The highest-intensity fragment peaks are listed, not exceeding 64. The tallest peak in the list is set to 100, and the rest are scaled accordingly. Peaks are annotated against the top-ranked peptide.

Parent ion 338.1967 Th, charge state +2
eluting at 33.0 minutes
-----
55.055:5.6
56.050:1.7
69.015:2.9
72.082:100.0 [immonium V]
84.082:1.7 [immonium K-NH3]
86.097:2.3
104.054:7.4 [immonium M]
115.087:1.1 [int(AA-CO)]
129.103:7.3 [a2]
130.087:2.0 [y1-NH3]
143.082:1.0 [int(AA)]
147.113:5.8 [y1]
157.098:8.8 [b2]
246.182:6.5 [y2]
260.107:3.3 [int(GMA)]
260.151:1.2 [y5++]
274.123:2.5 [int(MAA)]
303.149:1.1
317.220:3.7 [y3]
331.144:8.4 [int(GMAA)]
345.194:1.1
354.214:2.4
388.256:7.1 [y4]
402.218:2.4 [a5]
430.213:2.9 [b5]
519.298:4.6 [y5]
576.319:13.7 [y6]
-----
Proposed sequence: VGMAAVK
Conf.: confident
Chemical formula: C29H54N8O8S; Theoretical neutral mass: 674.3785 Da; Precursor mass error: +0.5 ppm; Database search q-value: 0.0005; Source protein: Long-chain fatty acid transport protein 5 (Slc27a5, Q4LDG0); Protein's organism: Mus musculus; Neutral mass: 674.379 Da; Order not shown by the fragments: none

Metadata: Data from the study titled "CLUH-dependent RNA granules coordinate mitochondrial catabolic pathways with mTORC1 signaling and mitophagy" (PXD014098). Taxon: Mus musculus. Digestion of the proteins employed trypsin. Fragmentation was carried out by HCD, with Q Exactive as the instrument.